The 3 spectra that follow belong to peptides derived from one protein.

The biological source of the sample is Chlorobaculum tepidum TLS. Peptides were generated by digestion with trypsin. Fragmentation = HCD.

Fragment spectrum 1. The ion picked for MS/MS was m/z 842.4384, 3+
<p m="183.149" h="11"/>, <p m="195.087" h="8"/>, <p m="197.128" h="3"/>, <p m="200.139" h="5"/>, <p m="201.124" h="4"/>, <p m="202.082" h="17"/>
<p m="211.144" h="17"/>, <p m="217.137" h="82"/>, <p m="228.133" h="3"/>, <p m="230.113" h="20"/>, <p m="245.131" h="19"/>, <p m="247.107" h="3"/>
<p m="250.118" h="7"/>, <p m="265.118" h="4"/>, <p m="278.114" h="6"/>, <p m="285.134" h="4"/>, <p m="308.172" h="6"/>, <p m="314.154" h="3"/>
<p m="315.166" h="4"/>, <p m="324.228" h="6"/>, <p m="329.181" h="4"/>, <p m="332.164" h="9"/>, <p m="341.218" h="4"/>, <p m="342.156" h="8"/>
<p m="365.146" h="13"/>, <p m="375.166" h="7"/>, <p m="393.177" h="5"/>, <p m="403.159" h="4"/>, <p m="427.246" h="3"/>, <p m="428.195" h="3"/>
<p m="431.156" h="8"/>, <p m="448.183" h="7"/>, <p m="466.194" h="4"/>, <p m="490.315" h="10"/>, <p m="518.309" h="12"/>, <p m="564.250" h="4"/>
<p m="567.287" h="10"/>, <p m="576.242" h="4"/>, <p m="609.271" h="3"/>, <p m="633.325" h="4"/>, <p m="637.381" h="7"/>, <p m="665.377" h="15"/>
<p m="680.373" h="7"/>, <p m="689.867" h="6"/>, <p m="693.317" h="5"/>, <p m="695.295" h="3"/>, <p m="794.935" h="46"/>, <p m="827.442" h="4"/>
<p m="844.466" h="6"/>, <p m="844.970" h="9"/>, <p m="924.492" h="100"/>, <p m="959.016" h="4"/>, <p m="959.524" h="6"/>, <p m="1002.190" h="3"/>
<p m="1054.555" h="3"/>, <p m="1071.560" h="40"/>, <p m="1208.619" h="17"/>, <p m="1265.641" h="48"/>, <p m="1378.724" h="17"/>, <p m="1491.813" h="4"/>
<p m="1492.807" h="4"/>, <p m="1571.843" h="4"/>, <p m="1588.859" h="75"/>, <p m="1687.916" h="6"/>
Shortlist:
#1 MLSNYTQVPLIGHFPFIASFSR: high, 99%
Ion assignments:
<p m="183.149" h="11"/> <PL-CO internal>, <p m="195.087" h="8"/> <GH internal>, <p m="197.128" h="3"/> <VP internal>, <p m="200.139" h="5"/> <QV-CO internal>, <p m="201.124" h="4"/> <LS internal>, <p m="202.082" h="17"/> <SN internal>
<p m="211.144" h="17"/> <PL internal>, <p m="217.137" h="82"/> <a2+>, <p m="228.133" h="3"/> <QV internal>, <p m="230.113" h="20"/> <TQ internal>, <p m="245.131" h="19"/> <b2+>, <p m="247.107" h="3"/> <YT-H2O internal>
<p m="250.118" h="7"/> <NY-CO internal>, <p m="265.118" h="4"/> <YT internal>, <p m="278.114" h="6"/> <NY internal>, <p m="285.134" h="4"/> <HF internal>, <p m="308.172" h="6"/> <IGH internal>, <p m="314.154" h="3"/> <b3-H2O+>
<p m="315.166" h="4"/> <LSN internal>, <p m="324.228" h="6"/> <PLI internal>, <p m="329.181" h="4"/> <TQV internal>, <p m="332.164" h="9"/> <b3+>, <p m="341.218" h="4"/> <n/a>, <p m="342.156" h="8"/> <GHF internal>
<p m="365.146" h="13"/> <SNY internal>, <p m="375.166" h="7"/> <YTQ-H2O internal>, <p m="393.177" h="5"/> <YTQ internal>, <p m="403.159" h="4"/> <n/a>, <p m="427.246" h="3"/> <n/a>, <p m="428.195" h="3"/> <b4-H2O+>
<p m="431.156" h="8"/> <n/a>, <p m="448.183" h="7"/> <n/a>, <p m="466.194" h="4"/> <SNYT internal>, <p m="490.315" h="10"/> <n/a>, <p m="518.309" h="12"/> <PLIGH internal>, <p m="564.250" h="4"/> <n/a>
<p m="567.287" h="10"/> <y5+>, <p m="576.242" h="4"/> <n/a>, <p m="609.271" h="3"/> <b5+>, <p m="633.325" h="4"/> <y11++>, <p m="637.381" h="7"/> <n/a>, <p m="665.377" h="15"/> <PLIGHF internal>
<p m="680.373" h="7"/> <y6+>, <p m="689.867" h="6"/> <y12++>, <p m="693.317" h="5"/> <n/a>, <p m="695.295" h="3"/> <n/a>, <p m="794.935" h="46"/> <y14++>, <p m="827.442" h="4"/> <y7+>
<p m="844.466" h="6"/> <y15++>, <p m="844.970" h="9"/> <y15++ isotope>, <p m="924.492" h="100"/> <y8+>, <p m="959.016" h="4"/> <y17++>, <p m="959.524" h="6"/> <y17++ isotope>, <p m="1002.190" h="3"/> <n/a>
<p m="1054.555" h="3"/> <n/a>, <p m="1071.560" h="40"/> <y9+>, <p m="1208.619" h="17"/> <y10+>, <p m="1265.641" h="48"/> <y11+>, <p m="1378.724" h="17"/> <y12+>, <p m="1491.813" h="4"/> <y13+>
<p m="1492.807" h="4"/> <y13+ isotope>, <p m="1571.843" h="4"/> <y14-NH3+>, <p m="1588.859" h="75"/> <y14+>, <p m="1687.916" h="6"/> <y15+>

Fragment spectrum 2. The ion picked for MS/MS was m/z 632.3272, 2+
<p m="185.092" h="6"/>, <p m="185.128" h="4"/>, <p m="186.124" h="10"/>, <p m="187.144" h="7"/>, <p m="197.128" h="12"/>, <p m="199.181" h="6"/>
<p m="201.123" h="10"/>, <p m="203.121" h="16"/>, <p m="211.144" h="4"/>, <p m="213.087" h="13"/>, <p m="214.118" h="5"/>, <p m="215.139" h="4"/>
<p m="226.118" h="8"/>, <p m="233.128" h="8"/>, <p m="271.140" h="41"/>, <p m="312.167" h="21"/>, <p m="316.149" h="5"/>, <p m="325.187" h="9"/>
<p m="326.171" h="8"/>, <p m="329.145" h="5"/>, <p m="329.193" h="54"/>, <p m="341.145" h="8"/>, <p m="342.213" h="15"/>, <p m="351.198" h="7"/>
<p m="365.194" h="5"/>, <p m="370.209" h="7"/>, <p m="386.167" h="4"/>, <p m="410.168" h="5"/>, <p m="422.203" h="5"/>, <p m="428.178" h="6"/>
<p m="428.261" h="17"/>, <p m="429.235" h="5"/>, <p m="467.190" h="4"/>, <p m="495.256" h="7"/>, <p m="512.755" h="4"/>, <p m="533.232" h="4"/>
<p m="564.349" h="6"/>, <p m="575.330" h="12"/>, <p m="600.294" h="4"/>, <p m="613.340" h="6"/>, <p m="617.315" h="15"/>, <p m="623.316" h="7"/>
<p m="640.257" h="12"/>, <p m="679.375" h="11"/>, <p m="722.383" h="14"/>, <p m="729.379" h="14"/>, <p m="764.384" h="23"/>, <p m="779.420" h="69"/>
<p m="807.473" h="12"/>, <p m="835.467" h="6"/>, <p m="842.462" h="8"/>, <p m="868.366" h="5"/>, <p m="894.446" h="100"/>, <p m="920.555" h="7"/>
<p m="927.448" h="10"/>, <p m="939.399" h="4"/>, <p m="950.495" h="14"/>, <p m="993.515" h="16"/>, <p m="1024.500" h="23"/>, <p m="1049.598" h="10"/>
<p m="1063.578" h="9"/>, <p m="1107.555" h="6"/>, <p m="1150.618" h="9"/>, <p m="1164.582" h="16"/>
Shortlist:
#1 VGNVDFGFVPGR: high, 99%
Ion assignments:
<p m="185.092" h="6"/> <n/a>, <p m="185.128" h="4"/> <n/a>, <p m="186.124" h="10"/> <NV-CO internal>, <p m="187.144" h="7"/> <n/a>, <p m="197.128" h="12"/> <VP internal>, <p m="199.181" h="6"/> <n/a>
<p m="201.123" h="10"/> <n/a>, <p m="203.121" h="16"/> <n/a>, <p m="211.144" h="4"/> <n/a>, <p m="213.087" h="13"/> <n/a>, <p m="214.118" h="5"/> <NV internal>, <p m="215.139" h="4"/> <n/a>
<p m="226.118" h="8"/> <n/a>, <p m="233.128" h="8"/> <n/a>, <p m="271.140" h="41"/> <b3+>, <p m="312.167" h="21"/> <y3-NH3+>, <p m="316.149" h="5"/> <n/a>, <p m="325.187" h="9"/> <n/a>
<p m="326.171" h="8"/> <n/a>, <p m="329.145" h="5"/> <NVD internal>, <p m="329.193" h="54"/> <y3+>, <p m="341.145" h="8"/> <n/a>, <p m="342.213" h="15"/> <a4+>, <p m="351.198" h="7"/> <n/a>
<p m="365.194" h="5"/> <n/a>, <p m="370.209" h="7"/> <b4+>, <p m="386.167" h="4"/> <GNVD internal>, <p m="410.168" h="5"/> <n/a>, <p m="422.203" h="5"/> <n/a>, <p m="428.178" h="6"/> <n/a>
<p m="428.261" h="17"/> <y4+>, <p m="429.235" h="5"/> <n/a>, <p m="467.190" h="4"/> <DFGF internal>, <p m="495.256" h="7"/> <n/a>, <p m="512.755" h="4"/> <n/a>, <p m="533.232" h="4"/> <n/a>
<p m="564.349" h="6"/> <n/a>, <p m="575.330" h="12"/> <y5+>, <p m="600.294" h="4"/> <n/a>, <p m="613.340" h="6"/> <n/a>, <p m="617.315" h="15"/> <n/a>, <p m="623.316" h="7"/> <p-H2O++>
<p m="640.257" h="12"/> <n/a>, <p m="679.375" h="11"/> <n/a>, <p m="722.383" h="14"/> <n/a>, <p m="729.379" h="14"/> <n/a>, <p m="764.384" h="23"/> <n/a>, <p m="779.420" h="69"/> <y7+>
<p m="807.473" h="12"/> <n/a>, <p m="835.467" h="6"/> <n/a>, <p m="842.462" h="8"/> <n/a>, <p m="868.366" h="5"/> <n/a>, <p m="894.446" h="100"/> <y8+>, <p m="920.555" h="7"/> <n/a>
<p m="927.448" h="10"/> <n/a>, <p m="939.399" h="4"/> <n/a>, <p m="950.495" h="14"/> <n/a>, <p m="993.515" h="16"/> <y9+>, <p m="1024.500" h="23"/> <n/a>, <p m="1049.598" h="10"/> <n/a>
<p m="1063.578" h="9"/> <n/a>, <p m="1107.555" h="6"/> <y10+>, <p m="1150.618" h="9"/> <n/a>, <p m="1164.582" h="16"/> <y11+>

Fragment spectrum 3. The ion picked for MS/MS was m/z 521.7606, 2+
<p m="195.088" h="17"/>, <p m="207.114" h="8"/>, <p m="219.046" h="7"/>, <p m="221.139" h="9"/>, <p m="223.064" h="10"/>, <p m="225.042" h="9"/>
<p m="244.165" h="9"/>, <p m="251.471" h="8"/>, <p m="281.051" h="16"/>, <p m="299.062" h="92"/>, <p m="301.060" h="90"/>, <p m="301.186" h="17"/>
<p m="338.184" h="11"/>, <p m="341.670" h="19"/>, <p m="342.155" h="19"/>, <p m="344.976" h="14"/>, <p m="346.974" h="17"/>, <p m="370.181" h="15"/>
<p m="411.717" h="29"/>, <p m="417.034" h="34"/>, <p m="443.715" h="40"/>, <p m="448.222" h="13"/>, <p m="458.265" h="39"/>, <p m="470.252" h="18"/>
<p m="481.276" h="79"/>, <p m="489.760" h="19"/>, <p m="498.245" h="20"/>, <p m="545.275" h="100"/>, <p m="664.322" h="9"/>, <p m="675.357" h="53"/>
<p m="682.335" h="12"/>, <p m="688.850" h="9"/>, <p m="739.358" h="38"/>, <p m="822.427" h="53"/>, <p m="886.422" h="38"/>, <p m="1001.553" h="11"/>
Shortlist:
#1 GVFGHPM[Oxidation]GPK: high, 99%
Ion assignments:
<p m="195.088" h="17"/> <n/a>, <p m="207.114" h="8"/> <n/a>, <p m="219.046" h="7"/> <n/a>, <p m="221.139" h="9"/> <n/a>, <p m="223.064" h="10"/> <n/a>, <p m="225.042" h="9"/> <n/a>
<p m="244.165" h="9"/> <y2+>, <p m="251.471" h="8"/> <n/a>, <p m="281.051" h="16"/> <n/a>, <p m="299.062" h="92"/> <n/a>, <p m="301.060" h="90"/> <n/a>, <p m="301.186" h="17"/> <y3+>
<p m="338.184" h="11"/> <y7-CH4SO++>, <p m="341.670" h="19"/> <y6++>, <p m="342.155" h="19"/> <FGH internal>, <p m="344.976" h="14"/> <n/a>, <p m="346.974" h="17"/> <n/a>, <p m="370.181" h="15"/> <y7++>
<p m="411.717" h="29"/> <y8-CH4SO++>, <p m="417.034" h="34"/> <n/a>, <p m="443.715" h="40"/> <y8++>, <p m="448.222" h="13"/> <y4+>, <p m="458.265" h="39"/> <n/a>, <p m="470.252" h="18"/> <a5+>
<p m="481.276" h="79"/> <y5-CH4SO+>, <p m="489.760" h="19"/> <p-CH4SO++>, <p m="498.245" h="20"/> <b5+>, <p m="545.275" h="100"/> <y5+>, <p m="664.322" h="9"/> <n/a>, <p m="675.357" h="53"/> <y7-CH4SO+>
<p m="682.335" h="12"/> <y6+>, <p m="688.850" h="9"/> <n/a>, <p m="739.358" h="38"/> <y7+>, <p m="822.427" h="53"/> <y8-CH4SO+>, <p m="886.422" h="38"/> <y8+>, <p m="1001.553" h="11"/> <n/a>

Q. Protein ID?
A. Ribulose bisphosphate carboxylase-like protein (CT1772, Q8KBL4).

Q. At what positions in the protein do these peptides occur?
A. MLSNYTQVPLIGHFPFIASFSR (275-296), VGNVDFGFVPGR (372-383), GVFGHPMGPK (384-393).

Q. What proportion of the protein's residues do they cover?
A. Of 435 residues, they cover 44 (10%).